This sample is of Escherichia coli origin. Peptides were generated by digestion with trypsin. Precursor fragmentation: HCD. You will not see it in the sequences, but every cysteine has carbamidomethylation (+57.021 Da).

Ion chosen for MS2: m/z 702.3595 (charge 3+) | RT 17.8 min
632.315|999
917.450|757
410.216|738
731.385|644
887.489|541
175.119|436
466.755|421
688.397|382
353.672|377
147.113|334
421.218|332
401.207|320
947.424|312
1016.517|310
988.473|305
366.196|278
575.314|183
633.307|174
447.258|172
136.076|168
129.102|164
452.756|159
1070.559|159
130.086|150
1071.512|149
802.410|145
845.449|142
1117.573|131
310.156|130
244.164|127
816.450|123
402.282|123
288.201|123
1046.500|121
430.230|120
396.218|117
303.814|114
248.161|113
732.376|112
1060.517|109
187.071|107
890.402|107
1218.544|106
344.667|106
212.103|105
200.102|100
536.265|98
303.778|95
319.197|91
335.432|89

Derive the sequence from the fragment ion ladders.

Given a precursor m/z of 702.3595 and a charge of 3+, the neutral mass equals 2104.057 Da.

y ladder from the C-terminus, baseline water + proton = 19.018:
y1 147.113: +128.095 = K
y2 248.161: +101.048 = T
y3 319.197: +71.036 = A
y4 447.258: +128.061 = Q
y5 575.314: +128.056 = Q
y6 688.397: +113.083 = L/I
y7 816.450: +128.053 = Q
y8 887.489: +71.039 = A
y9 1016.517: +129.028 = E
y10 1117.573: +101.056 = T
Subtracting the last y ion from MH+: 987.49 = a stretch of undetermined residues

The b series goes from the N-terminus, and its starting value is a proton (1.007):
b? 421.218: +420.211 = a stretch of undetermined residues
b? 632.315: +211.097 = a gap that may be N + P (this step gives no order)
b? 731.385: +99.070 = V
b? 802.410: +71.025 = A
b? 917.450: +115.040 = D
b? 988.473: +71.023 = A

These steps get as far as {420.211}{211.097}VADATEAQLQQATK, leaving the gaps open. Mass does not tell L from I, so L stands for either.

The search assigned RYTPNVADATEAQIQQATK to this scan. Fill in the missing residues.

- RYT: calculated 420.212, observed 420.211
- PN: calculated 211.096, observed 211.097
Its calculated mass is 2104.055 Da, and the precursor gives 2104.057.

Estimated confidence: firm, 99%
Fragment assignments: 632.315 [b(5)], 917.450 [b(8)], 731.385 [b(6)], 887.489 [y(8)], 688.397 [y(6)], 147.113 [y(1)], 421.218 [b(3)], 1016.517 [y(9)], 988.473 [b(9)], 366.196 [b(6)^2+], 575.314 [y(5)], 447.258 [y(4)], 136.076 [Y immonium], 129.102 [y(1)-H2O], 130.086 [y(1)-NH3], 1071.512 [b(10)-H2O], 802.410 [b(7)], 1117.573 [y(10)], 816.450 [y(7)], 430.230 [y(4)-NH3], 248.161 [y(2)], 187.071 [AD internal], 212.103 [PN internal], 200.102 [AQ internal], 536.265 [b(10)-H2O^2+], 319.197 [y(3)]